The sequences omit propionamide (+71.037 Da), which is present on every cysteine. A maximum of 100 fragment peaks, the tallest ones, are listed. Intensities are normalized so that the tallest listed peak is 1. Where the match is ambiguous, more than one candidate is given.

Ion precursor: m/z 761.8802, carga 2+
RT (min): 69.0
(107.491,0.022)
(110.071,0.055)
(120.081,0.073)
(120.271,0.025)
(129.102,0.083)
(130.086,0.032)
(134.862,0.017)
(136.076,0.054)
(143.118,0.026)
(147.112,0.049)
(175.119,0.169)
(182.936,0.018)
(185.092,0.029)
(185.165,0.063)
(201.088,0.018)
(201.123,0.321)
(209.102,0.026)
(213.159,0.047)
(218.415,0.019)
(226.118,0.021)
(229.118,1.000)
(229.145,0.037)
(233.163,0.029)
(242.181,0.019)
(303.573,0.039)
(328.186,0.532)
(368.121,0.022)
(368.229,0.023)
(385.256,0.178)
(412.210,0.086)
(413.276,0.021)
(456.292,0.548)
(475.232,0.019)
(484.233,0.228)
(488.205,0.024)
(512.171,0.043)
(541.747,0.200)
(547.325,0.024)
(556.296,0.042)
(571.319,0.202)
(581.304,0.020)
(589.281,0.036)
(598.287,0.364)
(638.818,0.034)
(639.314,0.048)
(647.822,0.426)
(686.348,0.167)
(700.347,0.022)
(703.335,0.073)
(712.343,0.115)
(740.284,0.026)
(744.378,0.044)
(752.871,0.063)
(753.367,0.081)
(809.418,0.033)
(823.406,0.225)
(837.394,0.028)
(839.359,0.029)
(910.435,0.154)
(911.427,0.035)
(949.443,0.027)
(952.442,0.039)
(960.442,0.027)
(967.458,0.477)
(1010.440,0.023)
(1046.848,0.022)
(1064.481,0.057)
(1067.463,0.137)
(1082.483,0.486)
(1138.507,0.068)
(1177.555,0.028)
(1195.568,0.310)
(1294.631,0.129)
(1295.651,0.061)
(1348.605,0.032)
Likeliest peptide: VEVLDGSHDDAPLR (very strong)
Chemical formula: C64H103N19O24
Protein's organism: Bos taurus
Peptide ends: one end was not made by the enzyme
Matched peaks:
ion	m/z
immonium H	110.071
y1	175.119
internal VL-CO	185.165
a2	201.123
internal VL	213.159
b2	229.118
b3	328.186
internal HDD	368.121
y3-NH3	368.229
y3	385.256
y7²⁺	412.210
y4	456.292
y9-H2O²⁺	475.232
y9²⁺	484.233
y10²⁺	541.747
b5	556.296
y5	571.319
y11-H2O²⁺	589.281
y11²⁺	598.287
y12-H2O²⁺	638.818
y12-NH3²⁺	639.314
y12²⁺	647.822
y6	686.348
b7	700.347
y13-H2O²⁺	703.335
y13²⁺	712.343
precursor-H2O²⁺	752.871
precursor-NH3²⁺	753.367
y7	823.406
y8	910.435
y9-H2O	949.443
b9	952.442
y9	967.458
y10-H2O	1064.481
b10	1067.463
y10	1082.483
b11	1138.507
y11-H2O	1177.555
y11	1195.568
y12	1294.631

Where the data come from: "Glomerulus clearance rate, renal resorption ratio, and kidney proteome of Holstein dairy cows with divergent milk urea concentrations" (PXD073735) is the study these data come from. Organism of origin: Bos taurus. Experimental condition: strain: German Holstein; material: kidney cortex and medulla; medium: total mixed ration, 15% crude protein. Protease: trypsin. Note that the instrument was Q Exactive HF.